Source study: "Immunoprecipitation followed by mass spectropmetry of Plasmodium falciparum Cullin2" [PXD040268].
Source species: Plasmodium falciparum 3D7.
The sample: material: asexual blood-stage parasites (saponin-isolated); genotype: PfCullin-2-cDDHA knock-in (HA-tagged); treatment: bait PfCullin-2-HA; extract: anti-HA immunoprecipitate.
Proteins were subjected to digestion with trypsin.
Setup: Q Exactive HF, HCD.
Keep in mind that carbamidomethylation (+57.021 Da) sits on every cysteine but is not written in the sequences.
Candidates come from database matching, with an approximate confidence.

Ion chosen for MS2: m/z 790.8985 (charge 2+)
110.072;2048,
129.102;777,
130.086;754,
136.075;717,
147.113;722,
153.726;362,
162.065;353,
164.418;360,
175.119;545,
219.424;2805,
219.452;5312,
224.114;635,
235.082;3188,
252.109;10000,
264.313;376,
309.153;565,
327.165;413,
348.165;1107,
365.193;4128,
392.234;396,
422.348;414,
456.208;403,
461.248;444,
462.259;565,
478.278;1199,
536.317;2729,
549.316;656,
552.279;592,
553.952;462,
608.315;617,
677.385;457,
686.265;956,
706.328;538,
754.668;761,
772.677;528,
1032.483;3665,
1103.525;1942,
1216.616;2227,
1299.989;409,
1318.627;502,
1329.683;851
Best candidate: NHILAPTQEDDSIK
Est. probability: 0.99
Modified residues: none; Calculated mass: 1579.7842 Da; Error: -1.1 ppm; Share of listed intensity explained: 66%; From protein: Heterochromatin protein 1 (PF3D7_1220900, Q8I5K4); Position in protein: 78-91; Organism: Plasmodium falciparum
Annotation:
mz,ion
110.072,imm H
129.102,y1-H2O
130.086,y1-NH3
147.113,y1
224.114,a2
235.082,b2-NH3
252.109,b2
327.165,internal-PTQ
348.165,b3-NH3
365.193,b3
456.208,internal-PTQE
461.248,b4-NH3
462.259,y4
478.278,b4
549.316,b5
686.265,internal-PTQEDD
706.328,y6
1032.483,y9
1103.525,y10
1216.616,y11
1329.683,y12